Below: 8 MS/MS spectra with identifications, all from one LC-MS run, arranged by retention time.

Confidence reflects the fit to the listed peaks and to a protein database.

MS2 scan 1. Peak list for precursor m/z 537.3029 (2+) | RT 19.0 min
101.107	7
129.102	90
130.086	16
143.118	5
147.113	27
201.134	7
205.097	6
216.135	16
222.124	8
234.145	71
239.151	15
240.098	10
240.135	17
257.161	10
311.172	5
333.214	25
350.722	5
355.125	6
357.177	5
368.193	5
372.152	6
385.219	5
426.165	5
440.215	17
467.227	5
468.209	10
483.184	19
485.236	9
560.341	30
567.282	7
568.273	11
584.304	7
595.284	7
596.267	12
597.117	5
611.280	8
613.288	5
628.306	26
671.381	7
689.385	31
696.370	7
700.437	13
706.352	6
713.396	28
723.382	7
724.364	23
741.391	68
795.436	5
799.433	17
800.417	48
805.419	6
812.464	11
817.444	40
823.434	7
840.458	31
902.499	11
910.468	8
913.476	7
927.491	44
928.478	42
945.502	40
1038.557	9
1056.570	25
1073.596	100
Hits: {"KQQEGGIVSK": 0.99}
Theoretical neutral mass: 1072.5877 Da | Bonds covered: 8 of 9 | Taxon: Homo sapiens | Residues whose order the peaks leave open: none
Ions assigned:
- precursor, 1073.596
- y1-H2O, 129.102
- y2, 234.145
- b7, 741.391
- y8-NH3, 800.417
- b9, 927.491
- y9-NH3, 928.478
- y8, 817.444
- y9, 945.502
- b8, 840.458
- y7, 689.385
- y6, 560.341
- a7, 713.396
- y1, 147.113
- b6, 628.306
- y3, 333.214
- b7-NH3, 724.364
- b2-NH3, 240.135
- y8-H2O, 799.433
- y1-NH3, 130.086
- y2-H2O, 216.135
- b2-H2O, 239.151
- a8, 812.464
- b2, 257.161
- b6-NH3, 611.280
- b9-NH3, 910.468
- a1, 101.107
- b8-NH3, 823.434
- b7-H2O, 723.382
- int. QEGG, 372.152
- b3, 385.219
- b3-NH3, 368.193
- int. EGGI, 357.177

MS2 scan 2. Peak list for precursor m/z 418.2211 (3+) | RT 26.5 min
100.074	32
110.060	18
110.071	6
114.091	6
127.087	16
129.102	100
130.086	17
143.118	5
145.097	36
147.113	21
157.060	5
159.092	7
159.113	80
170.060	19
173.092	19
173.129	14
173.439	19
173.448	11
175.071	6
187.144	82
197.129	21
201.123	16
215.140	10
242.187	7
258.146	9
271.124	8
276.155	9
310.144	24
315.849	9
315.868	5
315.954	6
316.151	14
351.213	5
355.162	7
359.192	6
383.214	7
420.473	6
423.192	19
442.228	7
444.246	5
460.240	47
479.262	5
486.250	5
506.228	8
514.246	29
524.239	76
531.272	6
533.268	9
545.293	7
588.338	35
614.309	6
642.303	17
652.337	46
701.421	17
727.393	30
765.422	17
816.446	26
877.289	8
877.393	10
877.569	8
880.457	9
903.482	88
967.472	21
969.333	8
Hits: {"ATLSDLKTM(+15.99)EK": 0.99}
Theoretical neutral mass: 1251.6381 Da | Bonds covered: 9 of 10 | Taxon: Homo sapiens | Residues whose order the peaks leave open: A1-T2
Ions assigned:
- y1-H2O, 129.102
- y8-CH4SO, 903.482
- y4, 524.239
- y4-CH4SO, 460.240
- y5, 652.337
- a2, 145.097
- y5-CH4SO, 588.338
- y7-CH4SO, 816.446
- y1, 147.113
- y8, 967.472
- y3, 423.192
- b2, 173.092
- y6, 765.422
- y6-CH4SO, 701.421
- y1-NH3, 130.086
- int. LSD, 316.151
- y2, 276.155
- y7, 880.457
- y2-H2O, 258.146
- y4-H2O, 506.228
- y6^2, 383.214
- y3-CH4SO, 359.192
- int. SDLK, 444.246
- y6-CH4SO^2, 351.213

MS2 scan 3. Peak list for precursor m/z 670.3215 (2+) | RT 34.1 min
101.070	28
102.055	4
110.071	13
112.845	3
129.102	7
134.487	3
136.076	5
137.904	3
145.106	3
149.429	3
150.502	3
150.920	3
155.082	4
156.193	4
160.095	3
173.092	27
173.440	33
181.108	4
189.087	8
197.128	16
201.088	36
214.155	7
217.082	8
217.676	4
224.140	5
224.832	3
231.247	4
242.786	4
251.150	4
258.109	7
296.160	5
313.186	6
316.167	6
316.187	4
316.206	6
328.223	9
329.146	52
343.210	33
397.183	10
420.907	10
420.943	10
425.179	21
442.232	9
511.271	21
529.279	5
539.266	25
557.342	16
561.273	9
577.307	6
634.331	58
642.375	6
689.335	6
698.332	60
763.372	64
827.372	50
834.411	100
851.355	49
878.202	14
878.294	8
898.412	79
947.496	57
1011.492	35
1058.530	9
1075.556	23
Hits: {"AEQLAEGGRM(+15.99)VY": 0.90}
Theoretical neutral mass: 1338.6238 Da | Bonds covered: 5 of 11 | Taxon: Homo sapiens | Residues whose order the peaks leave open: A1-E2, G7-Y12
Ions assigned:
- y8-CH4SO, 834.411
- y8, 898.412
- y7-CH4SO, 763.372
- y6, 698.332
- y6-CH4SO, 634.331
- y9-CH4SO, 947.496
- b3, 329.146
- y7, 827.372
- b2, 201.088
- y9, 1011.492
- imm. Q, 101.070
- a2, 173.092
- y10-CH4SO, 1075.556
- y10-H2O^2, 561.273
- b4, 442.232
- int. AEG, 258.109
- int. QLA, 313.186
- y5-CH4SO, 577.307
- imm. Y, 136.076
- imm. E, 102.055

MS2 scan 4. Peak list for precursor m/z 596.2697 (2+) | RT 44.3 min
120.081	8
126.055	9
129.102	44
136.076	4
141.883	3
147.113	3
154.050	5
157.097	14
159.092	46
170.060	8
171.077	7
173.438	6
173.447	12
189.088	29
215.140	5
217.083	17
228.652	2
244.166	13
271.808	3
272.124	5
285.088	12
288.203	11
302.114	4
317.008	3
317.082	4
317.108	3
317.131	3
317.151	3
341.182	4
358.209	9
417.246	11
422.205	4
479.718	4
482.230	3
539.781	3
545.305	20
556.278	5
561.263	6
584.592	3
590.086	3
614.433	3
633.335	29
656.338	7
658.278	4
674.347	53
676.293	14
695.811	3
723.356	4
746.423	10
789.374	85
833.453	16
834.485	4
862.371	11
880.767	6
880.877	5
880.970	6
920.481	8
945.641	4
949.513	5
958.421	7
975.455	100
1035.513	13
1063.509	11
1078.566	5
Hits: {"SEWDEQERI": 0.99}
Theoretical neutral mass: 1190.5204 Da | Bonds covered: 6 of 8 | Taxon: Homo sapiens | Residues whose order the peaks leave open: S1-E2, R8-I9
Ions assigned:
- y7, 975.455
- y6, 789.374
- y5, 674.347
- imm. W, 159.092
- a2, 189.088
- y4, 545.305
- b2, 217.083
- y3, 417.246
- y2, 288.203
- y5-H2O, 656.338
- y7-NH3, 958.421
- y7-NH3^2, 479.718
- int. WD, 302.114
Probably co-isolated: GVDSSIFQNPK [z=2] - y1 147.113, b2 157.097, y2 244.166, b3 272.124, y3 358.209, y5 633.335, y6 746.423, y7 833.453, y8 920.481, y9 1035.513

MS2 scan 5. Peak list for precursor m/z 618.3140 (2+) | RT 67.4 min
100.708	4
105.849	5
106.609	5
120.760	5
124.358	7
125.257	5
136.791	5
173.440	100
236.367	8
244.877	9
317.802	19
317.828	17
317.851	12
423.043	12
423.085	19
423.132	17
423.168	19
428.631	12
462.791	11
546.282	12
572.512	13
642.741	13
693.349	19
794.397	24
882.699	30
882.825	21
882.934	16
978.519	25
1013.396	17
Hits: {"QEALTFARNW": 0.90}
Theoretical neutral mass: 1234.6095 Da | Bonds covered: 4 of 9 | Taxon: Homo sapiens | Residues whose order the peaks leave open: Q1-E2, A3-L4, A7-W10
Ions assigned:
- y8, 978.519
- y6, 794.397
- y5, 693.349
- y4, 546.282

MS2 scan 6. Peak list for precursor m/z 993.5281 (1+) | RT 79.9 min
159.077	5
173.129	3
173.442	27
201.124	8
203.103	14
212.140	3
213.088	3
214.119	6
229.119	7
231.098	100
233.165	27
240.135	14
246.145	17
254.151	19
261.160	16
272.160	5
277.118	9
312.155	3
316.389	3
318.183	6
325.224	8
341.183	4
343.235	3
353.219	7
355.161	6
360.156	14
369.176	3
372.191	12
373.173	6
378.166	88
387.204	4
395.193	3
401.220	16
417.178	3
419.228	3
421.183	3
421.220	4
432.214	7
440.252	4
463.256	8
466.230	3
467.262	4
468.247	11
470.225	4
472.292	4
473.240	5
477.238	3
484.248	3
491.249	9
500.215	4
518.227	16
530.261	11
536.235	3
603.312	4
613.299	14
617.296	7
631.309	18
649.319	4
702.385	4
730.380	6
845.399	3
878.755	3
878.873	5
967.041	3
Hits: {"TEFIGTVNI": 0.99}
Theoretical neutral mass: 992.5179 Da | Bonds covered: 5 of 8 | Taxon: Homo sapiens | Residues whose order the peaks leave open: T1-E2, G5-T6, N8-I9
Ions assigned:
- b2, 231.098
- b3, 378.166
- int. FI-CO, 233.165
- int. IGT-H2O, 254.151
- b6-H2O, 631.309
- y2, 246.145
- int. FI, 261.160
- a2, 203.103
- int. GTVN, 372.191
- b5-H2O, 530.261
- int. EF, 277.118
- b4, 491.249
- a4, 463.256
- int. TV, 201.124
- int. VN, 214.119
- int. FIG, 318.183
- b7-H2O, 730.380
- b4-H2O, 473.240
- int. IGT, 272.160
- int. GT, 159.077
- b6, 649.319
- int. FIGT, 419.228
- b8-NH3, 845.399
- int. TV-CO, 173.129

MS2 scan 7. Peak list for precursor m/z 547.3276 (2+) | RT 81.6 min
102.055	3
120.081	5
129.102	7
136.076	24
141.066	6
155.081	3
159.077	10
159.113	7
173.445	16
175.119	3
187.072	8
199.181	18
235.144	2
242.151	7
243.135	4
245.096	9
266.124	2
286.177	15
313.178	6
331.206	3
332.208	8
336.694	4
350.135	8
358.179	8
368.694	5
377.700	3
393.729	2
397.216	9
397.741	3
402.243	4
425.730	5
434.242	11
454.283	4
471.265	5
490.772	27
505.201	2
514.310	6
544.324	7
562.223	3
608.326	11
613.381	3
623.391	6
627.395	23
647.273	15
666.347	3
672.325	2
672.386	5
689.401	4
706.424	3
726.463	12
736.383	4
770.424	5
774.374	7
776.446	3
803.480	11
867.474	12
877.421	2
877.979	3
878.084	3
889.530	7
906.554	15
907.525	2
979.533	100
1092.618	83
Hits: {"LIPM(+15.99)IIHQL": 0.90}
Theoretical neutral mass: 1092.6365 Da | Bonds covered: 4 of 8 | Taxon: Homo sapiens | Residues whose order the peaks leave open: H7-L9
Ions assigned:
- a2, 199.181
- y7, 867.474
- y7^2, 434.242
- y7-CH4SO, 803.480
- y3, 397.216
- y2-H2O, 242.151
- y5, 623.391
- b4, 471.265
- y7-NH3^2, 425.730
- y6, 770.424
- y7-CH4SO^2, 402.243
- y2-NH3, 243.135
- y6-CH4SO, 706.424

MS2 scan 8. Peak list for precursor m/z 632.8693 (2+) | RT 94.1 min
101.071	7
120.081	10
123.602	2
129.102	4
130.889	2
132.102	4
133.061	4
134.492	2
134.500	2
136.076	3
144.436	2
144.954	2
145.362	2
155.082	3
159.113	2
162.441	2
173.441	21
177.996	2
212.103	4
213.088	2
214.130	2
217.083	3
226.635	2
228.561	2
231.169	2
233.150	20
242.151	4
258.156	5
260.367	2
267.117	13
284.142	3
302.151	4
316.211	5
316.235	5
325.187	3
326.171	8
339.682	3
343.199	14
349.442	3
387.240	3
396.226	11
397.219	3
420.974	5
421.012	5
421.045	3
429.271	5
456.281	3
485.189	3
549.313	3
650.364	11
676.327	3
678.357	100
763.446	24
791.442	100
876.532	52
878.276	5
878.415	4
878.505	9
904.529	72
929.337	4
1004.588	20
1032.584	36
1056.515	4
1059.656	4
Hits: {"RTPPPELLQTL": 0.99}
Theoretical neutral mass: 1263.7187 Da | Bonds covered: 7 of 10 | Taxon: Homo sapiens | Residues whose order the peaks leave open: R1-T2
Ions assigned:
- b6, 678.357
- b7, 791.442
- b8, 904.529
- a8, 876.532
- b9, 1032.584
- a7, 763.446
- y2, 233.150
- a9, 1004.588
- y3-H2O, 343.199
- b7^2, 396.226
- a6, 650.364
- imm. Q, 101.071
- b2, 258.156
- y1, 132.102
- int. LQ, 242.151
- y4-H2O, 456.281
- b5, 549.313
- b6^2, 339.682

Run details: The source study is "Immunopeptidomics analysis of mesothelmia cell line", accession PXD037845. Sample from Homo sapiens. The analysis was done without digesting the sample with a protease. The mass spectrometer used for acquisition was Orbitrap Fusion.